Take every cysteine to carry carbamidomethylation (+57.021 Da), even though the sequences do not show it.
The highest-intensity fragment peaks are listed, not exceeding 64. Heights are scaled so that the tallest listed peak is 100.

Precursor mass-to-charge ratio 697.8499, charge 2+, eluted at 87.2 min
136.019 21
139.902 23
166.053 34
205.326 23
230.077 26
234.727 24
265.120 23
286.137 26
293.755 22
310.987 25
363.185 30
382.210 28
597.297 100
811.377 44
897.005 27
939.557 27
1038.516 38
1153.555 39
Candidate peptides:
1) GALDGGLDVPHSEK 0.90
PTMs: none
Molecular formula: C59H95N17O22
Precursor mass error: +1.1 ppm
Cleavages seen: 4 of 13
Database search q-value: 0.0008
Measured neutral mass: 1393.685 Da
Order taken from the database: G1-L3, G5-V9, P10-H11, S12-K14
Peak assignments:
| m/z | ion |
|---|---|
| 363.185 | y3 |
| 597.297 | y5 |
| 1038.516 | y10 |
| 1153.555 | y11 |
| 230.077 | internal DGG |

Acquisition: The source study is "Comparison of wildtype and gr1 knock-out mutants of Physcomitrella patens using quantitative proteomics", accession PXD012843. The biological material was derived from Physcomitrium patens. Sample conditions: material: protonema; treatment: low light; mixed genotypes: wild type background (plastid roGFP2 sensor line) and gr1 knockout. The enzyme used for digestion was trypsin. Precursors were fragmented using HCD; instrument: Q Exactive.